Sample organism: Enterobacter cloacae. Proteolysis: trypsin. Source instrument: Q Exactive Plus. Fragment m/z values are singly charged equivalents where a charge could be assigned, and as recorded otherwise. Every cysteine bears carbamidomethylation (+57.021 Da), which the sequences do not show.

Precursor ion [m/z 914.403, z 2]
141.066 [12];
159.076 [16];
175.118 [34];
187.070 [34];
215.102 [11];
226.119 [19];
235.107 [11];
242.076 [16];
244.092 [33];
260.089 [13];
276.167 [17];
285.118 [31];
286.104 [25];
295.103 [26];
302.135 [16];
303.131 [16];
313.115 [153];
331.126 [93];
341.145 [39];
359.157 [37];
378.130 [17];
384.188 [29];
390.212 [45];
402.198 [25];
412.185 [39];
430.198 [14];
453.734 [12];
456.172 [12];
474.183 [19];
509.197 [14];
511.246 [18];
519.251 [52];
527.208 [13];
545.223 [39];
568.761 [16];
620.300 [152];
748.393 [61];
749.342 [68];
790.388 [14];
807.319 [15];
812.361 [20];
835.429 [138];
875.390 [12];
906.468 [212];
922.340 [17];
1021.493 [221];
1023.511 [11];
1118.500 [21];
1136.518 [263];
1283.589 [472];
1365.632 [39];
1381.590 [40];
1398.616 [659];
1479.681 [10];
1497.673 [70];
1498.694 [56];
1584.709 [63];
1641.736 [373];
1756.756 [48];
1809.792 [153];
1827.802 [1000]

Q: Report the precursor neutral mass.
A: Subtract 1.00728 from the m/z and multiply the result by 2: 1826.791 Da.

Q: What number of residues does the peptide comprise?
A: The peptide has 17 residues.

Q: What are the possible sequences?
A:
1. ADGSVDFDDASKTENTR (0.99)

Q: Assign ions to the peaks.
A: a2 = 159.08; y1 = 175.12; b2 = 187.07; internal VD = 215.10; internal DGS-H2O = 242.08; b3 = 244.09; internal DGS = 260.09; y2 = 276.17; internal SVD = 302.14; a4 = 303.13; b4-H2O = 313.12; b4 = 331.13; internal DGSV = 359.16; internal DFD = 378.13; y3 = 390.21; a5 = 402.20; b5-H2O = 412.19; b5 = 430.20; y8^2+ = 453.73; y9^2+ = 511.25; y4 = 519.25; b6-H2O = 527.21; b6 = 545.22; y10^2+ = 568.76; y5 = 620.30; y6 = 748.39; y13^2+ = 749.34; b8 = 807.32; y15-H2O^2+ = 812.36; y7 = 835.43; y8 = 906.47; b9 = 922.34; y9 = 1021.49; y10-H2O = 1118.50; y10 = 1136.52; y11 = 1283.59; y12-NH3 = 1381.59; y12 = 1398.62; y13-H2O = 1479.68; y13 = 1497.67; y13 isotope = 1498.69; y14 = 1584.71; y15 = 1641.74; y16 = 1756.76; precursor = 1827.80